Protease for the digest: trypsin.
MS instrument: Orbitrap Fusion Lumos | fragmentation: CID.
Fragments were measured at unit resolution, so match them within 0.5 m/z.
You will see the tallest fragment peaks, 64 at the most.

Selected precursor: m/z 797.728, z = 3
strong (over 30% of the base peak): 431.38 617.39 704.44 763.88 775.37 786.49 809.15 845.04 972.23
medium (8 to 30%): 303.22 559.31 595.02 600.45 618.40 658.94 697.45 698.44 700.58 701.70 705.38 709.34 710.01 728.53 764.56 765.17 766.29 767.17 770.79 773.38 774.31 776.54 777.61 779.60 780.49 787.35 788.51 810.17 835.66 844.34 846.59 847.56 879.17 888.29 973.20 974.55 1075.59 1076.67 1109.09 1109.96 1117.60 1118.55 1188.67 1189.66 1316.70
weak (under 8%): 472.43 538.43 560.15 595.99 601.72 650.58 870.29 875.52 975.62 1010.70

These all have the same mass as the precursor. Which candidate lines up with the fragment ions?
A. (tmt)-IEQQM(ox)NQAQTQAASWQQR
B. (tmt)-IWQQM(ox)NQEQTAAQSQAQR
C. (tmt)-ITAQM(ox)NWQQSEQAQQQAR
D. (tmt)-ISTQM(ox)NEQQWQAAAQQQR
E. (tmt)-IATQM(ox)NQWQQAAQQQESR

A ((tmt)-IEQQM(ox)NQAQTQAASWQQR). b and y ions matched in the spectrum: 17 for A, 2 for B, 2 for C, 5 for D and 2 for E.

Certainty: near certain
Fragment ions: 303.22 -> y2 +QR, 431.38 -> y3 +Q, 617.39 -> y4 +W, 704.44 -> y5 +S, 775.37 -> y6 +A, 846.59 -> y7 +A, 974.55 -> y8 +Q, 1075.59 -> y9 +T, 538.43 -> y9²⁺, 472.43 -> b2 +(tmt)-IE, 600.45 -> b3 +Q, 728.53 -> b4 +Q, 875.52 -> b5 +M(ox), 1117.60 -> b7 +NQ, 1188.67 -> b8 +A, 1316.70 -> b9 +Q, 658.94 -> b9²⁺, 709.34 -> b10²⁺ +T, 773.38 -> b11²⁺ +Q, 809.15 -> b12²⁺ +A, 844.34 -> b13²⁺ +A, 888.29 -> b14²⁺ +S, 1109.09 -> b17²⁺ +WQQ, 764.56 -> b11-H2O²⁺, 835.66 -> b13-H2O²⁺, 879.17 -> b14-H2O²⁺, 972.23 -> b15-H2O²⁺, 700.58 -> b10-H2O²⁺ or a4, 618.40 -> y4 M+1, 705.38 -> y5 M+1, 776.54 -> y6 M+1, 975.62 -> y8 M+1, 1118.55 -> b7 M+1, 1189.66 -> b8 M+1